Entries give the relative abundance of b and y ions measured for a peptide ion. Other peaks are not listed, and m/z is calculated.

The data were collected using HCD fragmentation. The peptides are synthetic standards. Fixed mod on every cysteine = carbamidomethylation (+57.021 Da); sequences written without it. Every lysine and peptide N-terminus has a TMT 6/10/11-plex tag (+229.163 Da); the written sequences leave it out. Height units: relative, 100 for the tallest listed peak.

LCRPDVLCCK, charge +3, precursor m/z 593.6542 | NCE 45
BEGIN PEAKS
330.197; 7 b3^2
343.254; 52 b1
376.276; 86 y1
378.723; 3 b4^2
436.237; 100 b5^2
485.771; 6 b6^2
503.285; 30 b2
536.306; 42 y2
542.313; 4 b7^2
622.328; 5 b8^2
659.386; 7 b3
696.337; 55 y3
809.421; 25 y4
871.466; 33 b5
908.490; 13 y5
970.534; 9 b6
1120.569; 9 y7
END PEAKS

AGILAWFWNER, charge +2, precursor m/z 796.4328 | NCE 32
BEGIN PEAKS
175.119; 100 y1
301.207; 70 b1
304.162; 12 y2
358.229; 52 b2
418.204; 12 y3
471.313; 92 b3
584.397; 73 b4
604.284; 19 y4
655.434; 99 b5
751.352; 28 y5
841.513; 71 b6
937.432; 39 y6
988.582; 55 b7
1008.469; 48 y7
1121.553; 51 y8
1174.661; 11 b8
1234.637; 7 y9
1288.704; 8 b9
1291.658; 40 y10
1417.747; 15 b10
END PEAKS

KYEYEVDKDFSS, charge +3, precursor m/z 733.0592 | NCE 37
BEGIN PEAKS
106.050; 1 y1
193.082; 7 y2
294.218; 25 b1^2
375.749; 14 b2^2
440.271; 100 b3^2
521.802; 25 b4^2
586.324; 80 b5^2
587.428; 17 b1
635.858; 17 b6^2
693.371; 67 b7^2
750.491; 7 b2
812.435; 40 y5
879.534; 14 b3
927.462; 20 y6
929.514; 5 b9^2
1026.531; 17 y7
1042.597; 7 b4
1155.573; 6 y8
1171.640; 16 b5
1270.708; 5 b6
1318.636; 5 y9
1385.735; 6 b7
1447.679; 2 y10
END PEAKS

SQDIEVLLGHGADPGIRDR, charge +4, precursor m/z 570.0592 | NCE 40
BEGIN PEAKS
175.119; 27 y1
280.169; 1 y4^2
290.146; 3 y2
308.680; 2 y5^2
317.202; 3 b1
357.206; 100 y6^2
365.188; 2 y10^3
445.261; 5 b2
478.749; 3 y9^2
547.279; 2 y10^2
560.288; 48 b3
575.789; 4 y11^2
616.353; 2 y5
632.331; 2 y12^2
661.369; 1 b10^2
673.372; 20 b4
688.873; 1 y13^2
689.880; 2 b11^2
713.405; 20 y6
725.399; 1 b12^2
738.408; 1 y14^2
782.912; 3 b13^2
802.414; 59 b5
901.483; 28 b6
1014.567; 13 b7
1127.651; 3 b8
1184.672; 4 b9
END PEAKS

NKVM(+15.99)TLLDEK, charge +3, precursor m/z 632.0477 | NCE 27
BEGIN PEAKS
344.213; 5 b1
351.239; 15 b2^2
376.276; 30 y1
400.773; 34 b3^2
474.284; 33 y6^2
505.318; 83 y2
524.815; 41 b5^2
581.357; 93 b6^2
620.345; 62 y3
637.899; 58 b7^2
695.412; 100 b8^2
733.429; 60 y4
759.934; 13 b9^2
775.965; 11 y9^2
846.513; 23 y5
947.575; 24 b4
1094.596; 7 y7
END PEAKS

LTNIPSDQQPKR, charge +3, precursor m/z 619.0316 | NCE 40
BEGIN PEAKS
175.119; 28 y1
315.218; 10 y3^2
343.254; 35 b1
379.248; 4 y4^2
443.277; 91 y5^2
444.302; 22 b2
500.790; 4 y6^2
532.377; 1 y2
544.307; 2 y7^2
558.345; 100 b3
592.833; 40 y8^2
629.430; 16 y3
649.375; 9 y9^2
671.429; 62 b4
706.396; 7 y10^2
756.920; 18 y11^2
768.482; 1 b5
840.988; 9 b11^2
855.514; 3 b6
885.547; 19 y5
970.541; 24 b7
1000.574; 3 y6
1087.606; 7 y7
1098.599; 5 b8
1184.658; 64 y8
1226.658; 3 b9
1297.743; 3 y9
1411.786; 2 y10
1512.833; 1 y11
END PEAKS

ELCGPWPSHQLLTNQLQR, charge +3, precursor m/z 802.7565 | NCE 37
BEGIN PEAKS
175.119; 22 y1
303.178; 6 y2
359.213; 21 b1
380.209; 1 y6^2
416.262; 6 y3
472.297; 20 b2
544.320; 6 y4
625.852; 10 y10^2
632.328; 28 b3
647.316; 9 b9^2
658.363; 13 y5
669.368; 2 y11^2
689.349; 100 b4
711.345; 25 b10^2
717.894; 7 y12^2
759.411; 38 y6
767.887; 8 b11^2
786.402; 13 b5
824.429; 3 b12^2
872.495; 47 y7
874.953; 1 b13^2
931.975; 2 b14^2
972.481; 61 b6
985.579; 57 y8
996.004; 1 b15^2
1024.528; 1 y17^2
1113.637; 46 y9
1156.566; 17 b8
1250.696; 12 y10
1293.625; 2 b9
1337.728; 13 y11
1434.781; 17 y12
1620.860; 1 y13
END PEAKS